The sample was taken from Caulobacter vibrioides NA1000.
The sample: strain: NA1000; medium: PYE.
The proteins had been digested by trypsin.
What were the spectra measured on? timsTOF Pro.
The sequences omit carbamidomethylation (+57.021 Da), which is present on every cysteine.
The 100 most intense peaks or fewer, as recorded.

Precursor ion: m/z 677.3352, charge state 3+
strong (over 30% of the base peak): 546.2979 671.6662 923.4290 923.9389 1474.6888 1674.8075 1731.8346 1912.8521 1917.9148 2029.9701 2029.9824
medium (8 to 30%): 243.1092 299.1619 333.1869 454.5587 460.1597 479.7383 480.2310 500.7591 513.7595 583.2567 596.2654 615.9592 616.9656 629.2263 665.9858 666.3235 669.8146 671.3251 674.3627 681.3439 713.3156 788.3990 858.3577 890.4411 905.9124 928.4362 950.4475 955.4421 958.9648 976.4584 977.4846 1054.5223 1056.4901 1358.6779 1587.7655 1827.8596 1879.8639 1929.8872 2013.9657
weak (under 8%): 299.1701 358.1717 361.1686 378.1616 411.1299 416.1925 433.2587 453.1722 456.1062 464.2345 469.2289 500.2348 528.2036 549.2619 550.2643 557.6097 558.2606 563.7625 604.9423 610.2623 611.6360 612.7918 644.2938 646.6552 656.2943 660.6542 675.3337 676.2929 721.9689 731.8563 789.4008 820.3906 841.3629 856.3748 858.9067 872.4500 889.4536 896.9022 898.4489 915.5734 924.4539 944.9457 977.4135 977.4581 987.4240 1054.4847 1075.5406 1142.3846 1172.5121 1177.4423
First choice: LANGSIDYVVSTNQNVASR plus a sodium ion in place of a proton (+21.982 Da), site not determined
Assignment confidence: 90%
From protein: TonB-dependent receptor (CCNA_02910, A0A0H3CBS1) | Taxon: Caulobacter vibrioides
What each peak is:
m/z 243.1092: int. ANG
m/z 299.1701: b3
m/z 333.1869: y3
m/z 479.7383: y9-H2O^2
m/z 480.2310: y9-NH3^2
m/z 546.2979: y5
m/z 615.9592: y17^3
m/z 671.3251: prec-H2O^3
m/z 671.6662: prec-NH3^3
m/z 674.3627: y6
m/z 788.3990: y7
m/z 789.4008: y7 M+1
m/z 856.3748: b8
m/z 889.4536: y8
m/z 923.4290: y17^2
m/z 923.9389: y17^2 M+1
m/z 950.4475: y18-NH3^2
m/z 955.4421: b9
m/z 958.9648: y18^2
m/z 1054.5223: b10
m/z 1075.5406: y10
m/z 1474.6888: y13
m/z 1587.7655: y14
m/z 1674.8075: y15
m/z 1731.8346: y16
m/z 1827.8596: y17-H2O
m/z 2029.9824: prec